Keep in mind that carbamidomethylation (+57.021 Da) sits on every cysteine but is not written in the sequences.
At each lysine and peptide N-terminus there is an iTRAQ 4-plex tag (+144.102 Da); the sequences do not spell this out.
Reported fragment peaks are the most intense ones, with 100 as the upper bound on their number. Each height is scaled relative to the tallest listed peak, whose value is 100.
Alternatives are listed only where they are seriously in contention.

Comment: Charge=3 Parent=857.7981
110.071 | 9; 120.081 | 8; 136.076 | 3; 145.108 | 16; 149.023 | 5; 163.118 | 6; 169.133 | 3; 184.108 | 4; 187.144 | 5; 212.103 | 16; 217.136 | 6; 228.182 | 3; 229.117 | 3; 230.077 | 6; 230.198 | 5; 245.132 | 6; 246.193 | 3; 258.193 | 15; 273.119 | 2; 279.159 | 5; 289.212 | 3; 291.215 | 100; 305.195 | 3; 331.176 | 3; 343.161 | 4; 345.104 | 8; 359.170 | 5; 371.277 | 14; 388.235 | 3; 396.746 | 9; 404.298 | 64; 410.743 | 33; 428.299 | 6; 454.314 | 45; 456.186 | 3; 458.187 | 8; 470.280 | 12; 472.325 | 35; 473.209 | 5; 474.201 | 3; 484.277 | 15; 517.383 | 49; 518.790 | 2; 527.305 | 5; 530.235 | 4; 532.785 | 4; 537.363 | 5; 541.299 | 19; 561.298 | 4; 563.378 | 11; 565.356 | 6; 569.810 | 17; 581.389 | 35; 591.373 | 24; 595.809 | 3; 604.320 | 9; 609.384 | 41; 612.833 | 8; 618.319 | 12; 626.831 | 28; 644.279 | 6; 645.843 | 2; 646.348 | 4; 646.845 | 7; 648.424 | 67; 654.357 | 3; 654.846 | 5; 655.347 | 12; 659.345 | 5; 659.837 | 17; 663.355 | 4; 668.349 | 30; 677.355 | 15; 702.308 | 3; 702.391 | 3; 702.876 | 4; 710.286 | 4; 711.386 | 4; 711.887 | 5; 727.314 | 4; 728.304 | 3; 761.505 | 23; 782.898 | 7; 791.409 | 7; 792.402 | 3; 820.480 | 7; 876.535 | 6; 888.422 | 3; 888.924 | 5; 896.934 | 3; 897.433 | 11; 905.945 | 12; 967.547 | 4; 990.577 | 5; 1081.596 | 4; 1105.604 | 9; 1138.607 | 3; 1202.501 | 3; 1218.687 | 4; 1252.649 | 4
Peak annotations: y1 +K 291.215, y2 +I 404.298, y3 +L 517.383, y4 +M 648.424, y5 +I 761.505, y6 +D 876.535, y7 +N 990.577, y8 +D 1105.604, y9 +L 1218.687, b1 +I 258.193, b2 +I 371.277, b3 +T 472.325, b4 +H 609.384, b4 2+ 305.195, b6 +PN 820.480, b6 2+ 410.743, b7 +F 967.547, b7 2+ 484.277, b8 +N 1081.596, b8 2+ 541.299, b9 +G 1138.607, b9 2+ 569.810, b10 +N 1252.649, b10 2+ 626.831, b11 2+ +T 677.355, b13 2+ +LD 791.409, b15 2+ +ND 905.945, b3-H2O 454.314, b4-H2O 591.373, b8-NH3 2+ 532.785, b9-NH3 2+ 561.298, b10-NH3 2+ 618.319, b11-H2O 2+ 668.349, b13-NH3 2+ 782.898, b15-H2O 2+ 896.934, b15-NH3 2+ 897.433, a1 230.198, a4 581.389, internal PN-CO 184.108, internal PN 212.103, internal IM-CO 217.136, internal LD 229.117, internal DN 230.077, internal IM 245.132, internal GNT 273.119, internal LDN 343.161, internal DND 345.104, internal PNF 359.170, internal LDND 458.187, internal NDIM 474.201, internal PNFNG 530.235, internal PNFNGN 644.279, immonium H 110.071, immonium F 120.081, tag ion 145.108
Matches: {"IITHPNFNGNTLDNDIMLIK": "99%"}
Mods: only the fixed ones | Chemical formula: C109[13C]6H187N29[15N]2O33S | Theoretical neutral mass: 2570.3770 Da | Error: -1.8 ppm | Protein match: Trypsin (P00761) | Organism: Sus scrofa | Neutral mass: 2570.372 Da | Order not fixed by the main ion series: P5-N6

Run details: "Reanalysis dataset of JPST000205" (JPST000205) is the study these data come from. Organism: Homo sapiens. Conditions of this sample: strain: HCT116; material: cells; health: colorectal cancer; itraq mix: metastatic clone (116, 117) vs non-metastatic parent clone (114, 115). The proteins were cleaved with trypsin. Instrument of acquisition: LTQ Orbitrap Velos.